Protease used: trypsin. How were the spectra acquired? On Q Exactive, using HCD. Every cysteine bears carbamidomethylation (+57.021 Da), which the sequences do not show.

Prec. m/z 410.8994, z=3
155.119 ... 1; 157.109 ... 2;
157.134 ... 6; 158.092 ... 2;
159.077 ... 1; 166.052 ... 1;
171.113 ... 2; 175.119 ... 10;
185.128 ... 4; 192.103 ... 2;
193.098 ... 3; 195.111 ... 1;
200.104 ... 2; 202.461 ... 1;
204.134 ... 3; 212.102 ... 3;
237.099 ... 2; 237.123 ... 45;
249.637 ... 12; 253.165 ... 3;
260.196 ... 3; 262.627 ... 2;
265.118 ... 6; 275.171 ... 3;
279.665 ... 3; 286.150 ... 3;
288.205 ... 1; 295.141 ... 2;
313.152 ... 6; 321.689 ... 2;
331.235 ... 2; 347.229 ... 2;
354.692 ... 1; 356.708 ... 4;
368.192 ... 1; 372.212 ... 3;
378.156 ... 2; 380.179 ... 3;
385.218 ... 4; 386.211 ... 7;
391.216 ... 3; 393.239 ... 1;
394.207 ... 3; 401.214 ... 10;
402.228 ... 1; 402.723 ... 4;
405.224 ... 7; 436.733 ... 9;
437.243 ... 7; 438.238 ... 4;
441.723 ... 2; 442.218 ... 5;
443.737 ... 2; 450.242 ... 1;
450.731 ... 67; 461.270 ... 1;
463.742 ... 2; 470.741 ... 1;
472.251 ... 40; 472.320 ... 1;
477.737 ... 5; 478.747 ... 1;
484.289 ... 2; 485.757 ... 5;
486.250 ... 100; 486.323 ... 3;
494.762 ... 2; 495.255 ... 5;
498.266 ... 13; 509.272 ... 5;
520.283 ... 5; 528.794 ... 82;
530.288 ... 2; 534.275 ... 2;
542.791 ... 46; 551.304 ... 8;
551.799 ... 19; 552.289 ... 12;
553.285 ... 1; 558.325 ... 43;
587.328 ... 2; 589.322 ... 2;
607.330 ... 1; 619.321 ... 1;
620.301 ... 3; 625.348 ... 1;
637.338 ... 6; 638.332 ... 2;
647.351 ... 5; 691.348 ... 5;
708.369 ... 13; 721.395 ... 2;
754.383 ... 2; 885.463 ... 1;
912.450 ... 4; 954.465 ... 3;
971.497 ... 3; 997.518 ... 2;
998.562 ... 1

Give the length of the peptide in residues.
Number of residues: 10.

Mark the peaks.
{"260.20": "y2 +IK", "331.24": "y3 +A", "589.32": "y5 +EE", "286.15": "b2 +RE", "321.69": "b5++ +LSR", "386.21": "b6++ +E", "450.73": "b7++ +E", "971.50": "b8 +A", "486.25": "b8++", "542.79": "b9++ +I", "528.79": "y9-H2O++", "625.35": "b5-NH3", "754.38": "b6-NH3", "441.72": "b7-H2O++", "442.22": "b7-NH3++", "954.47": "b8-NH3", "477.74": "b8-NH3++", "534.28": "b9-NH3++", "405.22": "p-NH3+++", "157.13": "int AI-CO", "185.13": "int AI"}

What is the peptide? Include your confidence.
RELSREEAIK
Assignment confidence: high, 95%
Runners-up: n/a

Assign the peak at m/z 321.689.
At m/z 321.689 the ion is b5++, which denotes the first 5 residues (RELSR), charge 2+.

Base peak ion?
The peak at m/z 486.250 is assigned to b8++, which represents the first 8 residues (RELSREEA), charge 2+.